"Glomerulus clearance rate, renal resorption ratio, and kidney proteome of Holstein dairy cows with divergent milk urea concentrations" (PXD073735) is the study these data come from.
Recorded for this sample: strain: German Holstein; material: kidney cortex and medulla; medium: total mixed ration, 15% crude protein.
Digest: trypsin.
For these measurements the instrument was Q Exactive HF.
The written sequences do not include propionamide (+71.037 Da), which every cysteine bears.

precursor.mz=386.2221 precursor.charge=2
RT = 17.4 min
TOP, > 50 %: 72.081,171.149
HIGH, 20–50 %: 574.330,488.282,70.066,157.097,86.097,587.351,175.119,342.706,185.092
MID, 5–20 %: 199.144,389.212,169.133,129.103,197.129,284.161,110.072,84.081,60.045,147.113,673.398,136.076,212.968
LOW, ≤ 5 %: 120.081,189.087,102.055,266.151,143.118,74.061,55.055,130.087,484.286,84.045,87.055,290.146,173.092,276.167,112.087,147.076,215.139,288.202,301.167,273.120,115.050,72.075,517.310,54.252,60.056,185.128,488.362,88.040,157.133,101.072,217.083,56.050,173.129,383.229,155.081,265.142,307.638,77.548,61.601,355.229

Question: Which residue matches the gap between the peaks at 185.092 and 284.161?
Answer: The residue mass of valine (V) is 99.068, which matches the gap of 99.069.

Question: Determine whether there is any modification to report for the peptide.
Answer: No reportable modification.

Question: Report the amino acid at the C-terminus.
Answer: Arginine [R].

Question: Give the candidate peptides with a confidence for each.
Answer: SPVVVDR
Conf.: near certain, 99%
Also possible: none in contention

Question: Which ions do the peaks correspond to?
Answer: 72.08 = immonium V, 171.15 = int. VV-CO, 488.28 = y4, 70.07 = immonium P, 157.10 = a2, 587.35 = y5, 175.12 = y1, 342.71 = y6++, 185.09 = b2, 199.14 = int. VV, 389.21 = y3, 169.13 = int. PV-CO, 197.13 = int. PV, 284.16 = b3, 60.05 = a1, 266.15 = b3-H2O, 290.15 = y2, 112.09 = immonium R-NH3, 273.12 = y2-NH3, 88.04 = immonium D, 383.23 = b4

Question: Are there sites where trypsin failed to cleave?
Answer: It has none.

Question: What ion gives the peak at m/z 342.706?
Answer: m/z 342.706 = y6++; the last 6 residues (PVVVDR), charge 2+.